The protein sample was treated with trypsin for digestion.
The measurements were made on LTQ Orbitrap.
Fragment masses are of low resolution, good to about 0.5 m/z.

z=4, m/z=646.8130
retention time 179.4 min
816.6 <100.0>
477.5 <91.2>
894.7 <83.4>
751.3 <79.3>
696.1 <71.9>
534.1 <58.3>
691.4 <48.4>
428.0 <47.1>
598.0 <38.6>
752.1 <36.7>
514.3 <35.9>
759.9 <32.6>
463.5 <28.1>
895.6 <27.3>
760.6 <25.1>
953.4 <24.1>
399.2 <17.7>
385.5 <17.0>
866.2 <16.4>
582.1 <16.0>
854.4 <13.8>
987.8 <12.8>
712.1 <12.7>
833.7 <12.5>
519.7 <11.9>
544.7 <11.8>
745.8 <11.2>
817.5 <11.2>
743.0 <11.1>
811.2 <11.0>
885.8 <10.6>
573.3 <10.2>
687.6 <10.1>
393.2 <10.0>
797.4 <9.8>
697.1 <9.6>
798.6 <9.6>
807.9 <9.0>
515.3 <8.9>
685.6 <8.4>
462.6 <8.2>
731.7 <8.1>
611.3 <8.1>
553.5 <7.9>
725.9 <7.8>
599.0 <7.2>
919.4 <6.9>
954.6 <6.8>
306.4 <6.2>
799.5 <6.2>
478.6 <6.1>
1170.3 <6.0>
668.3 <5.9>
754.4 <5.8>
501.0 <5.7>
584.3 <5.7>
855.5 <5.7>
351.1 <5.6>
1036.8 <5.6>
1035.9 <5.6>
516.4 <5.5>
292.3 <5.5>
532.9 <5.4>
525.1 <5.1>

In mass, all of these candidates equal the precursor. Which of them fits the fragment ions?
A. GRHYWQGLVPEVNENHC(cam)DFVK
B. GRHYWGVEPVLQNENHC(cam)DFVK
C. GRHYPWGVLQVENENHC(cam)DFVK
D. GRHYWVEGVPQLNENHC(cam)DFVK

C: GRHYPWGVLQVENENHC(cam)DFVK. Matched b and y ions: 18 for A, 16 for B, 31 for C and 18 for D.

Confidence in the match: secure, 99%
Interpreted peaks: 393.2 [y3], 668.3 [y5], 919.4 [y7], 582.1 [y9^2], 696.1 [y11^2], 759.9 [y12^2], 816.6 [y13^2], 544.7 [y13^3], 866.2 [y14^2], 894.7 [y15^2], 987.8 [y16^2], 1035.9 [y17^2], 691.4 [y17^3], 351.1 [b3], 514.3 [b4], 611.3 [b5], 797.4 [b6], 854.4 [b7], 428.0 [b7^2], 953.4 [b8], 477.5 [b8^2], 534.1 [b9^2], 598.0 [b10^2], 712.1 [b12^2], 833.7 [b14^2], 731.7 [b18^3], 1170.3 [b19^2], 399.2 [b6^2 or b10^3], 515.3 [b4 isotope], 855.5 [b7 isotope], 954.6 [b8 isotope]